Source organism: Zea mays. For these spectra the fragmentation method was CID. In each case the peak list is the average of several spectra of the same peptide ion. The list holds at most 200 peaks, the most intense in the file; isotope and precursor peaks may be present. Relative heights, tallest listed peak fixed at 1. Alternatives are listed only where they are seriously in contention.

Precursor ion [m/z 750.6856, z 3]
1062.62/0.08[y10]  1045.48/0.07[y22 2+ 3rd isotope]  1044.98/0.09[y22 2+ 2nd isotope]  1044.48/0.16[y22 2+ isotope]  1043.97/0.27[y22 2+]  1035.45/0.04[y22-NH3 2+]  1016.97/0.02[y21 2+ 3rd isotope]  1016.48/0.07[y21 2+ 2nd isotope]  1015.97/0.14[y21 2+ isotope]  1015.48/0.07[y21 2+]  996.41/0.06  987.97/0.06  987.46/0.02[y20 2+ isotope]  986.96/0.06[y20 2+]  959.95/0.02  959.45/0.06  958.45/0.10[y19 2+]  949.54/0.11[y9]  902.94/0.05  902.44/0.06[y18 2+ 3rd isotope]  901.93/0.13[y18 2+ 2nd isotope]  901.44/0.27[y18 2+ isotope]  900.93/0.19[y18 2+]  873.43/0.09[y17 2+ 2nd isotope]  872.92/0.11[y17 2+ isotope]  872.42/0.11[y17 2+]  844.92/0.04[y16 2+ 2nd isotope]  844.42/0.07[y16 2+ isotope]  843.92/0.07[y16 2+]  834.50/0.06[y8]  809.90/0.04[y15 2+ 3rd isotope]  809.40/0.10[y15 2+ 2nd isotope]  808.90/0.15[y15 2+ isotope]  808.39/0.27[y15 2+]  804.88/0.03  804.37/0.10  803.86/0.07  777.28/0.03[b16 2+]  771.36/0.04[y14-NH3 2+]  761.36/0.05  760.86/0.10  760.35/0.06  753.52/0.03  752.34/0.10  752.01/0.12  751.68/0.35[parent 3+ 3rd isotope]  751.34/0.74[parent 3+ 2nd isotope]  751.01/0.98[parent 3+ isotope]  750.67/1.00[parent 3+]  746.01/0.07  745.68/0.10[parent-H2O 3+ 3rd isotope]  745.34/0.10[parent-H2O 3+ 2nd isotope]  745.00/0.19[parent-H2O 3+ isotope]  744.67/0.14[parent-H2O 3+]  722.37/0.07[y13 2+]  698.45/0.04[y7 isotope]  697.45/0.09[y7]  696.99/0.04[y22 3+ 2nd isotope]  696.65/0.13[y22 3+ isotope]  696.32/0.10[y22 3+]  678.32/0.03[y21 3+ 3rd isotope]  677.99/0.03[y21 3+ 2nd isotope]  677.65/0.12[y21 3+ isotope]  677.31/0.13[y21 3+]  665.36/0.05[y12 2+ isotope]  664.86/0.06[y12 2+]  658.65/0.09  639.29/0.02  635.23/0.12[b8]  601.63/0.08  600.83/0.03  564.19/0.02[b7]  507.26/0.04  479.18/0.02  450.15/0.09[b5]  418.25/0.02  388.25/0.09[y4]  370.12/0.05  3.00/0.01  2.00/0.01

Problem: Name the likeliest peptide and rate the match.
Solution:
1) YGGGDGGAGDDEHLDHPLVAGLK, 99%